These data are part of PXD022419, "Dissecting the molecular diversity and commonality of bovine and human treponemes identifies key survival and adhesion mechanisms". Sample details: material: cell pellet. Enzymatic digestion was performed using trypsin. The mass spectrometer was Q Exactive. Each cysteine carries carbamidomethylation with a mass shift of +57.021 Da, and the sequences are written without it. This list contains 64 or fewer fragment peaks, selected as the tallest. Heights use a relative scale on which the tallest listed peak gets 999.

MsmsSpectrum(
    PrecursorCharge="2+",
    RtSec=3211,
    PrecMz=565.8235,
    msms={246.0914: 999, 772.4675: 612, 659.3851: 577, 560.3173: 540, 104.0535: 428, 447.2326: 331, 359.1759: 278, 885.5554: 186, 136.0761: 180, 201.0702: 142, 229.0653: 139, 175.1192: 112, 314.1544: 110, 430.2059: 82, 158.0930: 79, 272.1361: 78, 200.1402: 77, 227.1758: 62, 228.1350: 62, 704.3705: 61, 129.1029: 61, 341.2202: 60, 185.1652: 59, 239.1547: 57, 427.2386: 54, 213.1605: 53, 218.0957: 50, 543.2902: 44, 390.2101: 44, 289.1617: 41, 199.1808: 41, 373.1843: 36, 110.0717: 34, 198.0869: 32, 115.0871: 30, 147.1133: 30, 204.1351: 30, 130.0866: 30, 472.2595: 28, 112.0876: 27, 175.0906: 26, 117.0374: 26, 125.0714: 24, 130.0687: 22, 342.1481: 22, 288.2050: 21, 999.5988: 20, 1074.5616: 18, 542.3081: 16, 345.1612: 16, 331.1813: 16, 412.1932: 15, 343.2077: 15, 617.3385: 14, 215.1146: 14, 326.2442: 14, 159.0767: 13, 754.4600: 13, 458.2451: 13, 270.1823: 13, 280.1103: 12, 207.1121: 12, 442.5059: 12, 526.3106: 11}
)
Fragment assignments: immonium M = 104.0535; immonium R-NH3 = 112.0876; y1-NH3 = 158.0930; internal GT = 159.0767; y1 = 175.1192; internal LV-CO = 185.1652; internal IL-CO = 199.1808; internal NI-CO = 200.1402; internal LV = 213.1605; y2-NH3 = 215.1146; a2 = 218.0957; internal IL = 227.1758; internal NI = 228.1350; b2-NH3 = 229.0653; b2 = 246.0914; internal VIG = 270.1823; y3-NH3 = 272.1361; y3 = 289.1617; internal ILV = 326.2442; a3 = 331.1813; internal NIL = 341.2202; b3-NH3 = 342.1481; b3 = 359.1759; y4-NH3 = 373.1843; y4 = 390.2101; y5-NH3 = 430.2059; y5 = 447.2326; b4 = 472.2595; y6-H2O = 542.3081; y6-NH3 = 543.2902; y6 = 560.3173; y7 = 659.3851; y8-H2O = 754.4600; y8 = 772.4675; y9 = 885.5554; y10 = 999.5988
Rank 1: MNILVIGTGGR (confidence 0.99)
Monoisotopic mass: 1129.6278 Da
Intensity explained: 83%
Cleavages seen: 9 of 10